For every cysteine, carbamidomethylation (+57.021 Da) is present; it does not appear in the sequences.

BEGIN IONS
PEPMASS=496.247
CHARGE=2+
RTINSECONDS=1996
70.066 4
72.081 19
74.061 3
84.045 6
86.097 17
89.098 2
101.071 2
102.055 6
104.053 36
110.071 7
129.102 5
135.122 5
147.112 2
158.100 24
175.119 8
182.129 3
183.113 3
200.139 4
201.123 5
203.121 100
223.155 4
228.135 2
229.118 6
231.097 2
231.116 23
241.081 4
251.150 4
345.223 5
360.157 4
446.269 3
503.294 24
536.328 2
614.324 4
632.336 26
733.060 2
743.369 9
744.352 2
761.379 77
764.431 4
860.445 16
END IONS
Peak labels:
203.121  a2
761.379  y7
104.053  immonium M
632.336  y6
503.294  y5
231.116  b2
72.081  immonium V
86.097  immonium L/I
860.445  y8
743.369  y7-18
175.119  y1
102.055  immonium E
229.118  internal-VE
84.045  immonium E-18
345.223  y3
201.123  internal-VE-28
614.324  y6-18
360.157  b3
446.269  y4
74.061  immonium T
744.352  y7-17
Top candidate: MVEEGTGLR
ID confidence: 99%
Chemical formula: C40H70N12O15S
Matched intensity: 83%
Species: Homo sapiens

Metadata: Organism(s): Homo sapiens. Which fragmentation method? HCD.